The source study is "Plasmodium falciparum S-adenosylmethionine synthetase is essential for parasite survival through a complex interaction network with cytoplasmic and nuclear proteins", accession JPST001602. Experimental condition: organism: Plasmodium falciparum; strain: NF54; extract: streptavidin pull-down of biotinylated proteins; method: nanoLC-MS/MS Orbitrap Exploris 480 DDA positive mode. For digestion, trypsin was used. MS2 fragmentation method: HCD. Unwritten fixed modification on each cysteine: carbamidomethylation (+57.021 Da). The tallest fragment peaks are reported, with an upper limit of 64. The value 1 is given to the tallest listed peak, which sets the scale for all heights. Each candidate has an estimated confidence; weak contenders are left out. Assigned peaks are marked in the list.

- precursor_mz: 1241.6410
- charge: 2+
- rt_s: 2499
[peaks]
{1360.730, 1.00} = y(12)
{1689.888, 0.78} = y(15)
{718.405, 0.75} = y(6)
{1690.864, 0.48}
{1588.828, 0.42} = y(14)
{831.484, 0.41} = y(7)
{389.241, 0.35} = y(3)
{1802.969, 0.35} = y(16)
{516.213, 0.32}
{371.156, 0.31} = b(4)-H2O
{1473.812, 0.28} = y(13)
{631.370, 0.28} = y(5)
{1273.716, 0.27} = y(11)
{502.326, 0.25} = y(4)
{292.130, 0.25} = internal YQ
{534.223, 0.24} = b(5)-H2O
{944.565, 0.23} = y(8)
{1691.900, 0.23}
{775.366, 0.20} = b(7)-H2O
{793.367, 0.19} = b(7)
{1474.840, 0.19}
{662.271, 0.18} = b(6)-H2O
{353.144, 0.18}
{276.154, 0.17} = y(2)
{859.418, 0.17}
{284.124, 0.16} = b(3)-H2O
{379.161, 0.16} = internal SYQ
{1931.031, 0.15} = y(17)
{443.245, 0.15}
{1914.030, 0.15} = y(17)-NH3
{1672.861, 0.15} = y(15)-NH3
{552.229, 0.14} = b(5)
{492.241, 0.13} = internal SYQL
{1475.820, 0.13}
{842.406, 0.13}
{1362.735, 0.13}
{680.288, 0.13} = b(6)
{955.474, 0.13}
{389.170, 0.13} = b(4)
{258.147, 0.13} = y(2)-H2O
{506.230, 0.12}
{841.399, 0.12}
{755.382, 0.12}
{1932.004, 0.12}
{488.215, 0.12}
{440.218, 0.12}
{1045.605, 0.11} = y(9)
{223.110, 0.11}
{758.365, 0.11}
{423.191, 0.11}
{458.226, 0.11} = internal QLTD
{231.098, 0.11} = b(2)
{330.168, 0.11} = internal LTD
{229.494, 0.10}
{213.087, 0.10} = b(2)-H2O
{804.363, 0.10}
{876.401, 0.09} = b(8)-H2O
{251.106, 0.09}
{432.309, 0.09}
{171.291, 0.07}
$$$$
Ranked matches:
* ETASYQLTDISNNTLISEIIEK, very strong, 99%
Modifications: none | Elemental formula: C107H176N26O41 | Calculated monoisotopic mass: 2481.2486 Da | Precursor mass error: +7.6 ppm | Bonds covered: 17 of 21 | Stretches of unproven order: E1-T2, A3-S4, E21-K22